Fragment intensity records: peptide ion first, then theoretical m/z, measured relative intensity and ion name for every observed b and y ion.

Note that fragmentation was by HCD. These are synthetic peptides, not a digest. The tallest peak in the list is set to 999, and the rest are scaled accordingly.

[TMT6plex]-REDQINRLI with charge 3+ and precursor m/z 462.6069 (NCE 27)
    (756.473,280) y6
    (630.341,20) b3
    (628.414,50) y5
    (515.330,90) y4
    (493.267,30) b6^2
    (436.245,40) b5^2
    (379.703,50) b4^2
    (315.674,999) b3^2
    (258.161,20) b2^2
    (245.186,10) y2
    (132.102,30) y1

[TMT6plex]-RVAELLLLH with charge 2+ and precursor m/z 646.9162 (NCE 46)
    (1024.672,60) b7
    (911.588,190) b6
    (798.503,260) b5
    (685.419,390) b4
    (556.377,40) b3
    (456.297,50) b6^2
    (399.755,80) b5^2
    (386.271,100) b1
    (343.213,240) b4^2
    (269.161,70) y2
    (156.077,999) y1

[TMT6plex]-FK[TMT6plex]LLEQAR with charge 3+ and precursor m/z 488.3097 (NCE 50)
    (734.497,60) b2
    (729.425,140) y6
    (616.341,200) y5
    (545.357,60) b5^2
    (503.257,140) y4
    (480.836,170) b4^2
    (424.294,519) b3^2
    (377.239,360) b1
    (374.215,330) y3
    (367.752,569) b2^2
    (246.156,170) y2
    (175.119,999) y1

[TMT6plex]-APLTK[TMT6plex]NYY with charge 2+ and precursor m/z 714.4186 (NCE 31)
    (1127.630,999) y7
    (1030.577,50) y6
    (917.493,160) y5
    (816.445,110) y4
    (623.882,250) b7^2
    (612.392,50) b4
    (564.319,120) y7^2
    (542.350,210) b6^2
    (511.344,70) b3
    (485.328,110) b5^2
    (398.260,30) b2
    (301.207,609) b1
    (182.081,10) y1

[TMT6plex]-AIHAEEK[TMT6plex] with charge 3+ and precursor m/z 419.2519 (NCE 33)
    (705.398,330) y4
    (634.361,370) y3
    (622.387,20) b4
    (551.350,210) b3
    (505.318,400) y2
    (440.740,50) b6^2
    (421.732,70) y5^2
    (414.291,889) b2
    (376.276,310) y1
    (376.219,150) b5^2
    (311.697,200) b4^2
    (301.207,180) b1
    (276.179,999) b3^2

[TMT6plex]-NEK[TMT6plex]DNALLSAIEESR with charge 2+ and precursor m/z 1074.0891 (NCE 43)
    (1356.789,40) b8
    (1317.664,30) y12
    (1243.705,40) b7
    (1202.638,330) y11
    (1130.621,110) b6
    (1088.595,100) y10
    (1059.583,200) b5
    (1017.557,80) y9
    (945.541,260) b4
    (904.473,140) y8
    (902.486,110) y14^2
    (830.514,50) b3
    (791.389,200) y7
    (757.933,20) b10^2
    (722.414,230) b9^2
    (704.357,130) y6
    (678.898,270) b8^2
    (633.320,110) y5
    (622.356,619) b7^2
    (520.236,140) y4
    (391.194,440) y3
    (344.213,539) b1
    (262.151,999) y2
    (175.119,689) y1

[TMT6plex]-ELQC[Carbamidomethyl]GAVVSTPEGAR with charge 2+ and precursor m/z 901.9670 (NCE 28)
    (600.355,500) b3
    (472.297,500) b2
    (359.213,999) b1
    (303.178,500) y3

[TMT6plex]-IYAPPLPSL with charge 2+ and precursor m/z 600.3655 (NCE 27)
    (884.544,599) b6
    (674.407,40) b4
    (623.376,30) y6
    (577.355,330) b3
    (506.318,40) b2
    (343.254,30) b1
    (316.187,999) y3
    (219.134,60) y2

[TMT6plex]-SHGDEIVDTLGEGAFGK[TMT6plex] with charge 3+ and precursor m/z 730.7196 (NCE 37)
    (1223.647,20) y10
    (1183.579,30) b9
    (1108.620,10) y9
    (1082.532,110) b8
    (1007.572,40) y8
    (967.505,130) b7
    (894.488,310) y7
    (868.436,320) b6
    (840.438,80) y14^2
    (837.467,90) y6
    (755.352,440) b5
    (708.424,360) y5
    (677.346,20) b11^2
    (651.403,140) y4
    (626.310,200) b4
    (592.293,120) b9^2
    (580.366,480) y3
    (541.769,360) b8^2
    (511.283,30) b3
    (484.256,150) b7^2
    (454.261,80) b2
    (434.722,579) b6^2
    (433.297,579) y2
    (378.180,999) b5^2
    (376.276,180) y1
    (317.202,30) b1
    (313.658,240) b4^2
    (290.686,20) y3^2
    (256.145,10) b3^2
    (227.634,10) b2^2

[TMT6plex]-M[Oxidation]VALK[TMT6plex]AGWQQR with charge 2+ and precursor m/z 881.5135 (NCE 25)
    (1587.908,529) b10
    (1385.822,589) y10
    (1286.753,999) y9
    (1215.716,619) y8
    (1102.632,559) y7
    (1088.690,400) b6
    (1017.653,460) b5
    (745.374,739) y6
    (674.337,939) y5
    (643.880,320) y9^2
    (547.311,400) b3
    (476.274,669) b2
    (431.236,440) y3
    (377.206,699) b1
    (175.119,769) y1

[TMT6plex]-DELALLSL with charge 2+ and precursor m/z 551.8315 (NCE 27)
    (971.561,50) b7
    (884.529,460) b6
    (771.445,999) b5
    (658.361,460) b4
    (587.324,40) b3
    (474.240,10) b2
    (332.218,50) y3
    (219.134,539) y2
    (132.102,80) y1

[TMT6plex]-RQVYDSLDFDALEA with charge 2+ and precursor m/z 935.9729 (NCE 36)
    (1539.764,20) b11
    (1468.727,80) b10
    (1206.632,100) b8
    (1091.605,20) b7
    (978.521,40) b6
    (891.489,170) b5
    (826.928,20) b12^2
    (776.462,20) b4
    (770.386,190) b11^2
    (734.867,999) b10^2
    (677.354,70) b9^2
    (613.398,30) b3
    (603.819,669) b8^2
    (546.306,50) b7^2
    (514.330,30) b2
    (386.271,40) b1
    (219.098,20) y2

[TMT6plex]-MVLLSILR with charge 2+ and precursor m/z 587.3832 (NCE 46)
    (886.563,10) b6
    (813.556,130) y7
    (773.479,390) b5
    (714.487,110) y6
    (686.447,519) b4
    (601.403,80) y5
    (573.363,969) b3
    (488.319,90) y4
    (460.279,789) b2
    (401.287,60) y3
    (361.211,609) b1
    (288.203,120) y2
    (175.119,999) y1